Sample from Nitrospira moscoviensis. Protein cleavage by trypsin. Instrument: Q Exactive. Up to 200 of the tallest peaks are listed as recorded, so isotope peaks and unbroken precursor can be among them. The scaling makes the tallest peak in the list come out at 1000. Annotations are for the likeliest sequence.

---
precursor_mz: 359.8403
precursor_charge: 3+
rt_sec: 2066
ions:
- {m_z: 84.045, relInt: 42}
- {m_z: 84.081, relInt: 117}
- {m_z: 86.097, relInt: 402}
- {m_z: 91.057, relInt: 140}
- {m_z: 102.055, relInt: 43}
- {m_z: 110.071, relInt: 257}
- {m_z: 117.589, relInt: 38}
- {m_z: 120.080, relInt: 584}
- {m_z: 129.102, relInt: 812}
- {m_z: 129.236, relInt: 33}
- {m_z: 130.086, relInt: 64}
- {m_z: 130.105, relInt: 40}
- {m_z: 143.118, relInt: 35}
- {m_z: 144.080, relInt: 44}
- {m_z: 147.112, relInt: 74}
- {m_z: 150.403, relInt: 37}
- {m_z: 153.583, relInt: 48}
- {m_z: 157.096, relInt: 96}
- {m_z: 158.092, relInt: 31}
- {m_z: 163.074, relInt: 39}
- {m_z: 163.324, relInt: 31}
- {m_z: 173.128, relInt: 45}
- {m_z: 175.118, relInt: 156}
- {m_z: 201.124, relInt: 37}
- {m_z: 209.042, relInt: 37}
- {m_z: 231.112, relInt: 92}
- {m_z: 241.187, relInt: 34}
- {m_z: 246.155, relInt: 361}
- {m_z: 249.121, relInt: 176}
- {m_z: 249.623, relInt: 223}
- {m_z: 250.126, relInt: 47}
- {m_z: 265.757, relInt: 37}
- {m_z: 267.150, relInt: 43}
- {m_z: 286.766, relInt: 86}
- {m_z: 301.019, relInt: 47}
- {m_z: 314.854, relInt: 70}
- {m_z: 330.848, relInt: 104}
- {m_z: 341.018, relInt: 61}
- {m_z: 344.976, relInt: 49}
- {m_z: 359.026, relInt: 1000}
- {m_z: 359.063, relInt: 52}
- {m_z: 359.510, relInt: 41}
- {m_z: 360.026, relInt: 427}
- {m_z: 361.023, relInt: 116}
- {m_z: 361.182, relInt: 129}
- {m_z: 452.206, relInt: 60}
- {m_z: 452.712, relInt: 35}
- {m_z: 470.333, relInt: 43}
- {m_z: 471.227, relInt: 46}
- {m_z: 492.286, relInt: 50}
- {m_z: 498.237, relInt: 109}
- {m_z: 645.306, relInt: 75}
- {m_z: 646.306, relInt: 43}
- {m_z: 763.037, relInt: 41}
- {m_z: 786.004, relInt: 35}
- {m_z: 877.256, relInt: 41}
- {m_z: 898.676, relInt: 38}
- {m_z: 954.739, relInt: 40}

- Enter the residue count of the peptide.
  Number of residues: 9.

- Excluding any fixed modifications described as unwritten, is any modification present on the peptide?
  None to report.

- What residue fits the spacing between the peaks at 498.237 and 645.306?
  The step is 147.069; phenylalanine (F) has residue mass 147.068 and matches it.

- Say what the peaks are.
  175.118  y1 +R
246.155  y2 +A
498.237  y4 +HD
249.623  y4²⁺
645.306  y5 +F
157.096  b2 +GV
158.092  y1-NH3
129.102  a2
84.045  imm E-H2O
102.055  imm E
110.071  imm H
120.080  imm F
130.105  a2+i
250.126  y4²⁺+i
646.306  y5+i

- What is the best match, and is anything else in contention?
  1. GVEFFHDAR | 99%

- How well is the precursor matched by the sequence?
  The calculated m/z is 359.8419, so the error is -4.5 ppm.

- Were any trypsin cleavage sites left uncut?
  No missed sites.

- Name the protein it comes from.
  Hydrogenase transcriptional regulatory protein (hoxA, A0A088N9I8), residues 64 to 72.